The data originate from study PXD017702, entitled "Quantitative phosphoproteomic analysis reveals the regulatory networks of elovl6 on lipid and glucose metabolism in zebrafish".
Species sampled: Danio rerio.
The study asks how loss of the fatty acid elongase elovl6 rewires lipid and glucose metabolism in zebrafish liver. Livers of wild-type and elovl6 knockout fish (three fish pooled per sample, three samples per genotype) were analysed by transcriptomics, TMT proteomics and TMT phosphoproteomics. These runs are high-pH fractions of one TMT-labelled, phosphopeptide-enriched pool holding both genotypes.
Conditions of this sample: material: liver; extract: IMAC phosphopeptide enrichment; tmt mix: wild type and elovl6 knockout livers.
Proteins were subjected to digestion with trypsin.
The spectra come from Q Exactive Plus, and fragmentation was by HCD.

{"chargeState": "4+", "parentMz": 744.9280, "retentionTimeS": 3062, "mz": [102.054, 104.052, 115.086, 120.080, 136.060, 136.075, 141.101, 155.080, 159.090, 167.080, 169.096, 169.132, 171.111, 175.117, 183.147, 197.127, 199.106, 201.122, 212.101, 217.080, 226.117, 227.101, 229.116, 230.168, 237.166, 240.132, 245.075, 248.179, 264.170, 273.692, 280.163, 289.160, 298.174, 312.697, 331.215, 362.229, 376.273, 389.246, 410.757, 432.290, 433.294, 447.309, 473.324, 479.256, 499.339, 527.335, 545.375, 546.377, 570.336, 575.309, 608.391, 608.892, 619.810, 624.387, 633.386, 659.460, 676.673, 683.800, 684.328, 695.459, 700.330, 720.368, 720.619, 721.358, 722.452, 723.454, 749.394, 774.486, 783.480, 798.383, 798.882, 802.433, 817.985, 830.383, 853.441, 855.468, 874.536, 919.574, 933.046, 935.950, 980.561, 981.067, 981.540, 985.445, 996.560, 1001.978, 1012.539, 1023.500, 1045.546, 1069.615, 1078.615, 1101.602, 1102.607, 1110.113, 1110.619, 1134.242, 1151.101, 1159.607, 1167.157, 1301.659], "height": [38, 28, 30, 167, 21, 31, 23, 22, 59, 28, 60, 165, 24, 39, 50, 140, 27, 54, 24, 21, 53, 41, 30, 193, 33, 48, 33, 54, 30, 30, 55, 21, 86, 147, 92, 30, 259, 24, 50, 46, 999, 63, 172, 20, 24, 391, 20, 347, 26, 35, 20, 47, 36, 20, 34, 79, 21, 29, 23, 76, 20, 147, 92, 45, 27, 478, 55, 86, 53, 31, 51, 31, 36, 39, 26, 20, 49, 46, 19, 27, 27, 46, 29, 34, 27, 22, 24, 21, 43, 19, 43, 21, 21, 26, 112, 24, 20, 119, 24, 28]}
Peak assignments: 376.273 -> y(1), 433.294 -> y(2), 546.377 -> y(3), 273.692 -> y(3)++, 659.460 -> y(4), 774.486 -> y(5), 331.215 -> b(1), 527.335 -> b(3), 624.387 -> b(4), 723.454 -> b(5), 919.574 -> b(7), 783.480 -> b(11)++, 1045.546 -> b(15)++, 1159.607 -> b(17)++, 980.561 -> y(14)-H3PO4++, 1078.615 -> y(16)-H3PO4++, 817.985 -> b(12)-H3PO4++, 874.536 -> b(13)-H3PO4++, 996.560 -> b(15)-H3PO4++, 1110.619 -> b(17)-H3PO4++, 1151.101 -> b(17)-NH3++, 1167.157 -> b(18)-H3PO4++, 499.339 -> a(3), 695.459 -> a(5), 169.132 -> internal PV-CO, 171.111 -> internal LG, 197.127 -> internal PV, 201.122 -> internal VT, 217.080 -> internal DE-CO, 229.116 -> internal LD, 245.075 -> internal DE, 280.163 -> internal PVT-H2O, 298.174 -> internal PVT, 102.054 -> immonium E, 230.168 -> intact tag, 981.067 -> y(14)-H3PO4++ isotope
Suggested sequence: (+229.16)-TPVPVPVTSTK(+229.16)S(+79.97)LDELDLLGK(+229.16)
Confidence in the match: likely
Also possible: (+229.16)-TPVPVPVTS(+79.97)TK(+229.16)SLDELDLLGK(+229.16) [unlikely]
Protein: ADP-ribosylation factor-binding protein GGA1 (gga1, A0A2R8QEJ6)
Position in protein: 405-425
Taxon: Danio rerio
Observed mass: 2975.683 Da